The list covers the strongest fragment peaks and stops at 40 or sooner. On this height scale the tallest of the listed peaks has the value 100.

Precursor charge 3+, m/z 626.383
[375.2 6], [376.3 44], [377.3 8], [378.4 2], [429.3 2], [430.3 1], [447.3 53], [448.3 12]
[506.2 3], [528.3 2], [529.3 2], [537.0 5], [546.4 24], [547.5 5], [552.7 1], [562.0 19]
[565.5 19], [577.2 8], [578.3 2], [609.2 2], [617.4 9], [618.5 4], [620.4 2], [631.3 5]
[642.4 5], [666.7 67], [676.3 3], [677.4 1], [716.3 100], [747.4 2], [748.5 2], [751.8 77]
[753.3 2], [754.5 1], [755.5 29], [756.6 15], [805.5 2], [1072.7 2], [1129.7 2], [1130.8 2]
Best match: [+229.1629]-SLVIIPGYGMAVAK[+229.1629] - 99%
Chemical formula: C82[13C]8H151N17[15N]2O21S
Backbone bonds with an ion: 8 of 13
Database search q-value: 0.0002
Species: Paratrimastix pyriformis
What each peak is:
- b12++, 716.3
- b13++, 751.8
- b11++, 666.7
- y2, 447.3
- y1, 376.3
- b5, 755.5
- y3, 546.4
- y9++, 562.0
- b9++, 565.5
- b5 13C, 756.6
- y2 13C, 448.3
- y4, 617.4
- y1 13C, 377.3
- b8++, 537.0
- y3 13C, 547.5
- b4, 642.4
- y6, 805.5
- y2-H2O, 429.3
- b9, 1129.7
- b9 13C, 1130.8
- b8, 1072.7

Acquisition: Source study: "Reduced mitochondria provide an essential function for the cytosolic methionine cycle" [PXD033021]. Sampled organism(s): Paratrimastix pyriformis. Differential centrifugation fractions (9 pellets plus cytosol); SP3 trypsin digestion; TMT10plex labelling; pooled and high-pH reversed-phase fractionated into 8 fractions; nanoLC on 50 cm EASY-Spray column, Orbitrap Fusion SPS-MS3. Conditions of this sample: material: cells; tmt channels: differential centrifugation subcellular fractions (LOPIT). Proteolytic enzyme: trypsin. Mass spectrometer Orbitrap Fusion, fragmentation CID. Fragment m/z values are accurate only to about 0.5.